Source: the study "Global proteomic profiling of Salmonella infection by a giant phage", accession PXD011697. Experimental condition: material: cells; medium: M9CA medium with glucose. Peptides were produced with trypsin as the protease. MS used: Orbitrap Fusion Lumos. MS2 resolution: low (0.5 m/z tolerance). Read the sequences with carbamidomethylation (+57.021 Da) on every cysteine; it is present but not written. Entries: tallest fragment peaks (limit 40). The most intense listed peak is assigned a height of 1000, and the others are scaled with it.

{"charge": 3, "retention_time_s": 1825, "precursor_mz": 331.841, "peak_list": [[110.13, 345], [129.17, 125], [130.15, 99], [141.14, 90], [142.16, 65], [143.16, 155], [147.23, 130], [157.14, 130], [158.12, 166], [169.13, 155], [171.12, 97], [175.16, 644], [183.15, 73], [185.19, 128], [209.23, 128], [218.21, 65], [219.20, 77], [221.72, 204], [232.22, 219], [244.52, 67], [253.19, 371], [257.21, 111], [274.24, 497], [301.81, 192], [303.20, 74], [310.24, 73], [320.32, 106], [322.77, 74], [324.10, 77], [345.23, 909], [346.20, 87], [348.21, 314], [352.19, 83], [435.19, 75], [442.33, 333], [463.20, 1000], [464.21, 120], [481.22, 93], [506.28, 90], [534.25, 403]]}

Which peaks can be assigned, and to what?
immonium H = 110.13; y(1)-18 = 157.14; y(1)-17 = 158.12; y(1) = 175.16; y(4)^2+ = 221.72; b(4)-18^2+ = 232.22; y(5)^2+ or y(2)-17 = 257.21; y(2) = 274.24; y(3) = 345.23; b(3)-18 = 348.21; y(4) = 442.33; b(4) = 481.22

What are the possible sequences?
EVHDAPAVR, probability 0.99

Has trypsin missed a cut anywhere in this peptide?
Zero.